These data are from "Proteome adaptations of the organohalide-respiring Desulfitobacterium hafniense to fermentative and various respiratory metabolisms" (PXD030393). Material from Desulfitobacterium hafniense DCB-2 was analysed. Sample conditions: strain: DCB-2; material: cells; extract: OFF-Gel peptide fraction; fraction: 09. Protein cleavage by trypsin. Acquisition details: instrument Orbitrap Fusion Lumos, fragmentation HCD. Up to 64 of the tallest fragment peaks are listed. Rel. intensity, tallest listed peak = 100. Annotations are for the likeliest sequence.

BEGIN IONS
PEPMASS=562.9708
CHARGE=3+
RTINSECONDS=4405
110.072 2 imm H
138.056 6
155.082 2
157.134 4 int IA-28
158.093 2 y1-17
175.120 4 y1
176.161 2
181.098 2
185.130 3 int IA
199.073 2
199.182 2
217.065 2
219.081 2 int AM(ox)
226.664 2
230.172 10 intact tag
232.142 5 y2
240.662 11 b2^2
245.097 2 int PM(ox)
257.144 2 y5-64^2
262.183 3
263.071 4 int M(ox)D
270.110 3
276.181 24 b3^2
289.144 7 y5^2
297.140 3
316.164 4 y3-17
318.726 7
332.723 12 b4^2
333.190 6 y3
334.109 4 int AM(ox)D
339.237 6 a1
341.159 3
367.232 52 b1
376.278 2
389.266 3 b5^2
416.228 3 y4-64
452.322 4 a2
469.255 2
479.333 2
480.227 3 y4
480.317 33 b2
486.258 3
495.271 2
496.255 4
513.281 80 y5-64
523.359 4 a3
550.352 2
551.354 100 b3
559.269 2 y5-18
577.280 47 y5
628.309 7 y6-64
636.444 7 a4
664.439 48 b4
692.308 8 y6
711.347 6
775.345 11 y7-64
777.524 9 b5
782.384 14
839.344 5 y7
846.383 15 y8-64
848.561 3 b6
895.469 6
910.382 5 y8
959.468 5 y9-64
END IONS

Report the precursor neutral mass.
1685.891 Da, which is the difference m/z − 1.00728 multiplied by 3.

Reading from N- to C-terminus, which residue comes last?
Arginine, symbol R.

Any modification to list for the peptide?
Affirmative: a TMT 6/10/11-plex tag on the N-terminus, oxidation on M7 and oxidation on M10.

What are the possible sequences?
(tmt)-HIAILAM(ox)DPM(ox)TGR
Certainty: secure
Competing matches: n/a

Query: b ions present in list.
b1, b2, b3, b4, b5 and b6.

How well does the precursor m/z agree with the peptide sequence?
From the calculated m/z, 562.9671, an error of +6.5 ppm follows.